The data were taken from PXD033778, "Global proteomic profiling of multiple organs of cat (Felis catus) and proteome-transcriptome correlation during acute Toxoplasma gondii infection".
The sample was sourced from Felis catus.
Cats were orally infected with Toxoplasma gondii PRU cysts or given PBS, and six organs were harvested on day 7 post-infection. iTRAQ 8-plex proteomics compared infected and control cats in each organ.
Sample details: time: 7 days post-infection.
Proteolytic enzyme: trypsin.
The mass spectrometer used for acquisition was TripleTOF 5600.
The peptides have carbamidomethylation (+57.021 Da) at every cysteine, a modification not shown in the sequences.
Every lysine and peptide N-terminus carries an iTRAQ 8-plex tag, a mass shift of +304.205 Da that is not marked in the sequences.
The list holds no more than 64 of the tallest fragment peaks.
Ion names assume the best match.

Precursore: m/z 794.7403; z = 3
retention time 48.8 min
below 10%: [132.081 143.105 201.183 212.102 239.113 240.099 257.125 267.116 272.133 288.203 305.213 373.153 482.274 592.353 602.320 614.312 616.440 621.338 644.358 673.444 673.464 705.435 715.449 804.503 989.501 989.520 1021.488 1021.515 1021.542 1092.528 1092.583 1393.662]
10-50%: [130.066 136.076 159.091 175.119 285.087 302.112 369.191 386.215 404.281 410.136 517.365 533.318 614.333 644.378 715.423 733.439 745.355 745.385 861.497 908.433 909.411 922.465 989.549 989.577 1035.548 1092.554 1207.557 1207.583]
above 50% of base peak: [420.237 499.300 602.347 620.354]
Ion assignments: 175.119: y1, 386.215: y3, 499.300: y4, 614.333: y5, 745.355: y6, 908.433: y7, 1021.515: y8, 1092.554: y9, 1207.583: y10, 1393.662: y11, 420.237: b1, 533.318: b2, 620.354: b3, 733.439: b4, 861.497: b5, 989.549: b6, 272.133: y2-NH3, 369.191: y3-NH3, 482.274: y4-NH3, 602.347: b3-H2O, 715.423: b4-H2O, 592.353: a3, 212.102: PN internal, 257.125: QQ internal, 302.112: WD internal, 373.153: WDA internal, 410.136: YMD internal, 136.076: immonium Y, 159.091: immonium W, 305.213: intact tag
Best hit: DLSIQQWDALYMDLPNR, 0.99
Mods: only the fixed ones
Chemical formula: C99[13C]7H164N27[15N]O32S
Theoretical neutral mass: 2381.1992 Da
Matched intensity: 72%
Cleavages seen: 15 of 16
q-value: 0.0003
Protein match: Phosphoacetylglucosamine mutase (PGM3, A0ABI7XBB7)
Position in protein: 435-451
Precursor neutral mass: 2381.199 Da